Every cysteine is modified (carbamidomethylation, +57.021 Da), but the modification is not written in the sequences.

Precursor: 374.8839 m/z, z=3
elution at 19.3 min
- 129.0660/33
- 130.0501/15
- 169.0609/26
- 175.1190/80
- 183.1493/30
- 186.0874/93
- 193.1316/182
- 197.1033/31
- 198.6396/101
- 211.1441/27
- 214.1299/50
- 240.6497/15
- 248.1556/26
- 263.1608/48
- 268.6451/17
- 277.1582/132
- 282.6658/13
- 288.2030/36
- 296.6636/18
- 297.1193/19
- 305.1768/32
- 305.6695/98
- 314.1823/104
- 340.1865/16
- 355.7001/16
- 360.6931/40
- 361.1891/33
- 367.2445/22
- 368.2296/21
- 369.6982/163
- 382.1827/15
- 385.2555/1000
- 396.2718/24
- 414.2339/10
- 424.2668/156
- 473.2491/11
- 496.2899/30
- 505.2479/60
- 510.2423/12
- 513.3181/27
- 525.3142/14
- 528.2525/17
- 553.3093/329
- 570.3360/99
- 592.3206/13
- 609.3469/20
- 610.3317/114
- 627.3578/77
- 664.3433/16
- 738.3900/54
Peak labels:
175.1190  y1
288.2030  y2
385.2555  y3
193.1316  y3++
513.3181  y4
570.3360  y5
214.1299  b2
424.2668  b4
553.3093  b5
277.1582  b5++
610.3317  b6
305.6695  b6++
738.3900  b7
369.6982  b7++
367.2445  y3-H2O
368.2296  y3-NH3
496.2899  y4-NH3
197.1033  b2-NH3
268.6451  b5-NH3++
592.3206  b6-H2O
296.6636  b6-H2O++
360.6931  b7-H2O++
361.1891  b7-NH3++
396.2718  a4
525.3142  a5
183.1493  internal PL-CO
186.0874  internal GQ
211.1441  internal PL
340.1865  internal PLE
Best hit: GRPLEGQPLR (confidence 99%)
Formula: C48H83N17O14 | Monoisotopic mass: 1121.6305 Da | Mass error: -0.6 ppm | Bonds covered: 7 of 9

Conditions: Recorded for this sample: run type: standard. Dissociation method: HCD. The sample consists of synthetic peptides.